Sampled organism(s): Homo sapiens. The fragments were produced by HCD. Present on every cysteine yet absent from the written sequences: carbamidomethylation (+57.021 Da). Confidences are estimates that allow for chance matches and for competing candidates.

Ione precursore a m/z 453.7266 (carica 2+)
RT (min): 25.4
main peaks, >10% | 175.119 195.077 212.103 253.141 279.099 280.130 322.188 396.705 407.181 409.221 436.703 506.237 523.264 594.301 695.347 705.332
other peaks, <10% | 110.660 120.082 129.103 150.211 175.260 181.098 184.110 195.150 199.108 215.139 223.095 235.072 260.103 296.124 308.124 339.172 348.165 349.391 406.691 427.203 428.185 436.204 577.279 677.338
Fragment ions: y_1 +R = 175.119, y_2 +F = 322.188, y_3 +S = 409.221, y_4 +N = 523.264, y_5 +A = 594.301, y_6 +T = 695.347, y_7++ +P = 396.705, b_2 +NP = 212.103, y_4-NH3 = 506.237, y_5-NH3 = 577.279, y_6-H2O = 677.338, y_6-H2O++ = 339.172, b_2-NH3 = 195.077, b_3-NH3 = 296.124, a_2 = 184.110, internal PT-H2O = 181.098, internal PT = 199.108, imm(F) = 120.082
Likeliest peptide: NPTANSFR [0.99]
Modified residues: none; Precursor error: +3.4 ppm; Cleavages seen: 7 of 7; Neutral mass: 905.439 Da; Residues whose order the peaks leave open: none